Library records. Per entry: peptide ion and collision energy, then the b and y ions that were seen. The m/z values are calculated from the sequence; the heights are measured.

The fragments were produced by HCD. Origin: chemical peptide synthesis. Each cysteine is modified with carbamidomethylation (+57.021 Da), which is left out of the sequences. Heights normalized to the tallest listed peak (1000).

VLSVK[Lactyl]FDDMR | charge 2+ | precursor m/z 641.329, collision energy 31
175.119: 586 (y1), 213.160: 460 (b2), 300.192: 245 (b3), 306.159: 761 (y2), 421.186: 273 (y3), 431.239: 12 (b7²⁺),
442.203: 240 (y6²⁺), 491.737: 8 (y7²⁺), 535.253: 31 (y8²⁺), 536.213: 203 (y4), 683.282: 486 (y5), 883.398: 732 (y6),
982.466: 224 (y7), 1069.498: 1000 (y8), 1182.582: 161 (y9)

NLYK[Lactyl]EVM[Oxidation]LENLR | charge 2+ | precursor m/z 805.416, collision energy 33
175.119: 1000 (y1), 228.134: 297 (b2), 288.203: 165 (y2), 402.246: 452 (y3), 531.289: 646 (y4), 644.373: 538 (y5),
791.408: 277 (y6)

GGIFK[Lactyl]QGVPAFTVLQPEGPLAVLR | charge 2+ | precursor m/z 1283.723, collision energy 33
175.119: 47 (y1), 228.134: 83 (b3), 288.203: 20 (y2), 375.203: 55 (b4), 387.271: 18 (y3), 458.309: 18 (y4),
575.319: 84 (b5), 668.445: 24 (y6), 703.377: 21 (b6), 725.467: 178 (y7), 760.399: 37 (b7), 854.493: 26 (y16²⁺),
854.509: 26 (y8), 859.467: 78 (b8), 951.562: 430 (y9), 1079.621: 115 (y10), 1192.705: 128 (y11), 1291.773: 65 (y12),
1392.821: 95 (y13), 1539.889: 61 (y14), 1610.927: 28 (y15), 1707.979: 1000 (y16), 1807.048: 23 (y17), 1864.069: 100 (y18),
1992.128: 37 (y19)

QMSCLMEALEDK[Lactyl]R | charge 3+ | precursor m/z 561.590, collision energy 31
175.119: 371 (y1), 245.635: 6 (y3²⁺), 260.106: 107 (b2), 310.156: 52 (y4²⁺), 347.138: 62 (b3), 366.698: 83 (y5²⁺),
375.235: 932 (y2), 490.262: 469 (y3), 619.305: 1000 (y4), 732.389: 540 (y5), 751.294: 4 (b6), 754.825: 13 (b12²⁺),
777.852: 22 (y12²⁺), 803.426: 410 (y6), 880.336: 12 (b7), 932.468: 235 (y7), 1063.509: 31 (y8), 1176.593: 2 (y9)

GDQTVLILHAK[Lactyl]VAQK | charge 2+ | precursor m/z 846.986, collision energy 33
147.113: 254 (y1), 173.056: 181 (b2), 275.171: 168 (y2), 301.114: 303 (b3), 346.208: 374 (y3), 402.162: 499 (b4),
427.248: 48 (y7²⁺), 445.277: 194 (y4), 483.790: 95 (y8²⁺), 501.230: 162 (b5), 540.332: 64 (y9²⁺), 596.874: 160 (y10²⁺),
614.314: 230 (b6), 645.393: 308 (y5), 646.408: 116 (y11²⁺), 696.932: 64 (y12²⁺), 716.430: 538 (y6), 727.398: 161 (b7),
840.483: 49 (b8), 853.489: 843 (y7), 966.573: 930 (y8), 977.541: 103 (b9), 1048.579: 173 (b10), 1079.657: 849 (y9),
1192.741: 1000 (y10), 1248.695: 267 (b11), 1291.810: 272 (y11), 1347.763: 137 (b12), 1392.857: 117 (y12), 1418.800: 140 (b13),
1546.859: 54 (b14)

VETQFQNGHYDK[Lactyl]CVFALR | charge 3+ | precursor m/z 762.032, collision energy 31
175.119: 959 (y1), 229.118: 1000 (b2), 288.203: 146 (y2), 330.166: 236 (b3), 359.240: 89 (y3), 506.309: 302 (y4),
521.241: 152 (b9²⁺), 605.293: 142 (b5), 605.377: 153 (y5), 690.840: 91 (y10²⁺), 733.352: 39 (b6), 760.344: 45 (b12²⁺),
765.408: 6 (y6), 847.394: 268 (b7), 889.894: 17 (b14²⁺), 913.936: 28 (y14²⁺), 1080.551: 33 (y8), 1093.010: 20 (y17²⁺),
1243.614: 12 (y9), 1437.694: 14 (y11)

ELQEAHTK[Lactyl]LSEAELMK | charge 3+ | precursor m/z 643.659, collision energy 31
147.113: 1000 (y1), 243.134: 469 (b2), 278.153: 351 (y2), 371.193: 72 (b3), 391.237: 315 (y3), 404.199: 37 (y7²⁺),
520.280: 104 (y4), 591.317: 326 (y5), 611.323: 61 (y10²⁺), 669.830: 60 (b11²⁺), 679.853: 127 (y11²⁺), 705.349: 66 (b12²⁺),
715.371: 130 (y12²⁺), 720.360: 203 (y6), 779.893: 389 (y13²⁺), 807.392: 632 (y7), 826.412: 322 (b14²⁺), 843.922: 729 (y14²⁺),
900.464: 53 (y15²⁺), 920.476: 311 (y8), 1120.592: 88 (y9), 1221.640: 277 (y10), 1358.698: 12 (y11), 1558.778: 23 (y13)

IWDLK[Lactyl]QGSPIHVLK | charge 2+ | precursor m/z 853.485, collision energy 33
147.113: 146 (y1), 260.197: 178 (y2), 300.171: 292 (b2), 359.265: 108 (y3), 415.198: 1000 (b3), 496.324: 307 (y4),
528.282: 84 (b4), 589.848: 43 (y10²⁺), 609.408: 24 (y5), 646.390: 23 (y11²⁺), 674.356: 40 (b11²⁺), 703.904: 20 (y12²⁺),
706.461: 311 (y6), 728.398: 76 (b5), 793.493: 122 (y7), 796.943: 40 (y13²⁺), 850.515: 546 (y8), 856.456: 27 (b6),
913.478: 18 (b7), 978.573: 324 (y9), 1000.510: 16 (b8), 1178.689: 516 (y10), 1210.647: 16 (b10), 1291.773: 195 (y11),
1347.706: 57 (b11), 1406.800: 437 (y12), 1446.774: 46 (b12), 1559.858: 16 (b13), 1592.880: 21 (y13)

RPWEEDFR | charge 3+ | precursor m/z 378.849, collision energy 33
175.119: 387 (y1), 254.161: 684 (b2), 322.187: 1000 (y2), 437.214: 149 (y3), 440.240: 117 (b3), 566.257: 151 (y4),
569.283: 78 (b4), 695.299: 80 (y5)

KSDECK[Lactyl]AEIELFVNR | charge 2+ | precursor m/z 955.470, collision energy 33
175.119: 379 (y1), 216.134: 105 (b2), 289.162: 184 (y2), 331.161: 137 (b3), 388.230: 184 (y3), 460.204: 137 (b4),
535.299: 290 (y4), 648.383: 340 (y5), 777.425: 400 (y6), 890.509: 438 (y7), 1019.552: 464 (y8), 1090.589: 1000 (y9),
1133.514: 68 (b9), 1290.705: 398 (y10)

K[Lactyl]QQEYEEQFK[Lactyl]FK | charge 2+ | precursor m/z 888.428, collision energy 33
147.113: 534 (y1), 294.181: 558 (y2), 329.182: 1000 (b2), 457.241: 344 (b3), 494.297: 741 (y3), 514.258: 177 (y7²⁺),
586.283: 172 (b4), 641.366: 413 (y4), 769.424: 290 (y5), 898.467: 581 (y6), 1027.510: 604 (y7), 1190.573: 837 (y8),
1319.615: 548 (y9), 1447.674: 663 (y10)

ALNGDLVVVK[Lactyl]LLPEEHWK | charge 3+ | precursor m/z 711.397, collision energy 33
147.113: 163 (y1), 185.128: 445 (b2), 299.171: 72 (b3), 300.150: 495 (y4²⁺), 333.192: 74 (y2), 413.198: 165 (y6²⁺),
599.294: 88 (y4), 683.372: 126 (b7), 725.409: 452 (y11²⁺), 728.336: 104 (y5), 825.389: 1000 (y6), 938.473: 367 (y7),
1051.557: 417 (y8), 1251.673: 188 (y9), 1350.742: 305 (y10), 1449.810: 134 (y11)